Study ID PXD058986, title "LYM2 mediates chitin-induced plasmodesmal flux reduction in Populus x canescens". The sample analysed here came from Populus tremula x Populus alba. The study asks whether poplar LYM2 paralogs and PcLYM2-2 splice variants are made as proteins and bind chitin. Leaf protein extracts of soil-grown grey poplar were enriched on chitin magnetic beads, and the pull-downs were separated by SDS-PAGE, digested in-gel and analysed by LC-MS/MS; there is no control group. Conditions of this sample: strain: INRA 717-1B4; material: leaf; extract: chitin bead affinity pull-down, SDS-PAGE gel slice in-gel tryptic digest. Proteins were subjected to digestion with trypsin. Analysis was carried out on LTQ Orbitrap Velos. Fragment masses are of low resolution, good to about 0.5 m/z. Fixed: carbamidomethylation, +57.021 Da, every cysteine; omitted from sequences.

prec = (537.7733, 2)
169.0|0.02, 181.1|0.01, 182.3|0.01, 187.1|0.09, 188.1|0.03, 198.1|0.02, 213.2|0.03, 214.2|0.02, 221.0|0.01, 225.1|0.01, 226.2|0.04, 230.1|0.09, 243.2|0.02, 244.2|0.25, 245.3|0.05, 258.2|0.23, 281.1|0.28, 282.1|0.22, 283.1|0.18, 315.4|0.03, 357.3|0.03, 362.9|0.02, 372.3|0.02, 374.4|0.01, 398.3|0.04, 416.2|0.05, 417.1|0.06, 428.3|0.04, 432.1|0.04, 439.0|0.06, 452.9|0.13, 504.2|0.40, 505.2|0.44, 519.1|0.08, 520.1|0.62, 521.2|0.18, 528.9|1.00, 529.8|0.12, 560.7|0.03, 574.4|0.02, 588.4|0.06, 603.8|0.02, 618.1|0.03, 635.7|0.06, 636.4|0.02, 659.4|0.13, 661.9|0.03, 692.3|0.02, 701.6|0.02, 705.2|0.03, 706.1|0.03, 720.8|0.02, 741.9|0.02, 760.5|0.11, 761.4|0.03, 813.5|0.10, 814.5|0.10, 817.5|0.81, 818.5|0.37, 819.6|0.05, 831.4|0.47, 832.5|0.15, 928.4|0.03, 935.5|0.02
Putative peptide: AWGTACAIPK
Match confidence: 99%
Modified residues: only the fixed ones
Formula: C48H75N13O13S
Calculated monoisotopic mass: 1073.5328 Da
Error: -0.7 ppm
Measured neutral mass: 1073.532 Da
Annotation: precursor-H2O++ (528.9), y8 (817.5), b8 (831.4), y8 isotope (818.5), y2 (244.2), b2 (258.2), b8 isotope (832.5), y6 (659.4), y7 (760.5), b8-H2O (813.5), a2 (230.1), y5 (588.4), b4 (416.2), y4 (428.3), y2-H2O (226.2), b4-H2O (398.3), y3 (357.3), y7 isotope (761.4), b9 (928.4)